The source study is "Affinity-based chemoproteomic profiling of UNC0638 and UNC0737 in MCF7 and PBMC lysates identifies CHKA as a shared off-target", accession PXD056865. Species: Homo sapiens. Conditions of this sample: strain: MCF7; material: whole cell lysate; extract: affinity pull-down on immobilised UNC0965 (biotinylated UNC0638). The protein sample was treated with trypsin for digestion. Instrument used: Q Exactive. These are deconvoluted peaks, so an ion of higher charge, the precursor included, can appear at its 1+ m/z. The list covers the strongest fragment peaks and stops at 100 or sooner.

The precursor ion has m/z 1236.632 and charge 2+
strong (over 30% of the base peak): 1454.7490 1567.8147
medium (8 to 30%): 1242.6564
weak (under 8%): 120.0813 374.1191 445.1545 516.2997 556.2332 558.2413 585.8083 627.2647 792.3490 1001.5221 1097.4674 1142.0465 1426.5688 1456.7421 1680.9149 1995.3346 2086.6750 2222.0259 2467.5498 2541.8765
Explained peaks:
* 120.08 = immonium F
* 374.12 = int(DEE)
* 445.15 = int(DEEA)
* 516.30 = y4
* 792.35 = b7
* 1001.52 = y9
* 1242.66 = y11
* 1454.75 = y13
* 1567.81 = y14
* 1680.91 = y15
Hits:
1. FSLDEEAILPDQIVCSPVPMLR, 0.90
PTMs: none
Formula: C110H178N26O34S2
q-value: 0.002
Source protein: 5'-3' exoribonuclease 2 (XRN2, Q9H0D6)
Protein positions: 722-743